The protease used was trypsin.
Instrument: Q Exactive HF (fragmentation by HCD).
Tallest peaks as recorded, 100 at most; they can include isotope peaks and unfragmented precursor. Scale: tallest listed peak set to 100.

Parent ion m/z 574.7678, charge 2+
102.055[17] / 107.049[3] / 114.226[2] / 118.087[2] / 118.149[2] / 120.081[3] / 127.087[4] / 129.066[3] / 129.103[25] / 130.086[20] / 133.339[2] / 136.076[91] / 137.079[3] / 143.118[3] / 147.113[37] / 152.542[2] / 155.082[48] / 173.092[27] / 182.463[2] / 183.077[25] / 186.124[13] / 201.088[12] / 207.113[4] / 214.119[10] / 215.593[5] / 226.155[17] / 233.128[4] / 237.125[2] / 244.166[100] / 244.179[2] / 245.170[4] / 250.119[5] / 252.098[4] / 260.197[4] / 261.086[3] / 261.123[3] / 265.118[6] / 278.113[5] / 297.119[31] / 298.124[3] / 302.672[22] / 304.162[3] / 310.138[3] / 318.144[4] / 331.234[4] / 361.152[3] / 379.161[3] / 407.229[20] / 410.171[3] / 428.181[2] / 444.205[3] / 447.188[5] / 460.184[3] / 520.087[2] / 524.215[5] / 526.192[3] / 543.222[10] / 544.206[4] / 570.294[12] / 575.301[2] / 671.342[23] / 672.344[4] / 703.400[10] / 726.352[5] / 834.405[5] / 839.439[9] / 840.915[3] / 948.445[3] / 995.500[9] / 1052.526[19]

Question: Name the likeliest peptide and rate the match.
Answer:
1. EANYTYYPK, probability 0.99

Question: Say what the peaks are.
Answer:
102.055	a1
129.103	y1-H2O
130.086	y1-NH3
136.076	Y immonium
137.079	Y immonium iso1
147.113	y1
173.092	a2
183.077	b2-H2O
201.088	b2
226.155	y2-H2O
233.128	int(YP-CO)
237.125	int(YT-CO)
244.166	y2
245.170	y2 iso1
250.119	int(NY-CO)
261.123	int(YP)
265.118	int(YT)
278.113	int(NY)
297.119	b3-H2O
298.124	b3-H2O iso1
361.152	int(NYT-H2O)
379.161	int(NYT)
407.229	y3
410.171	int(YTY-H2O)
428.181	int(YTY)
460.184	b4-H2O
570.294	y4
671.342	y5
672.344	y5 iso1
834.405	y6
948.445	y7

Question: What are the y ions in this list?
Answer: y1, y2, y3, y4, y5, y6 and y7.

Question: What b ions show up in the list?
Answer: b2.

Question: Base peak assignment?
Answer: You are looking at y2 at m/z 244.166, which corresponds to the last 2 residues (PK), charge 1+.